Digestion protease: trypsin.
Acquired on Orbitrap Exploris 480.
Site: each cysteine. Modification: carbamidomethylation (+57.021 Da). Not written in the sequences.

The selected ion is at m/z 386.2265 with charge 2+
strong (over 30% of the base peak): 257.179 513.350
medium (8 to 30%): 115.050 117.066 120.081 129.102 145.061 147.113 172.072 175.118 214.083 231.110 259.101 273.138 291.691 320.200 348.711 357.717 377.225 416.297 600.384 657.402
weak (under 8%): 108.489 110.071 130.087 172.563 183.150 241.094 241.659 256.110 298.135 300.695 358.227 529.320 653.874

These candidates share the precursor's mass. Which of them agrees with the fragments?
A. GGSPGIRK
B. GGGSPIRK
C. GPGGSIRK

GGGSPIRK, option B. Count the b and y ions that match: 5 for A, 11 for B and 3 for C.

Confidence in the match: 99%
Peak labels: {"115.050": "b(2)", "117.066": "internal-GS-CO", "129.102": "y(1)-H2O", "130.087": "y(1)-NH3", "145.061": "internal-GS", "147.113": "y(1)", "172.072": "b(3)", "231.110": "a(4)", "241.094": "b(4)-H2O", "257.179": "y(4)++", "259.101": "b(4)", "291.691": "y(5)-H2O++", "300.695": "y(5)++", "320.200": "y(6)-H2O++", "348.711": "y(7)-H2O++", "357.717": "y(7)++", "377.225": "precursor-H2O++", "416.297": "y(3)", "513.350": "y(4)", "600.384": "y(5)", "657.402": "y(6)"}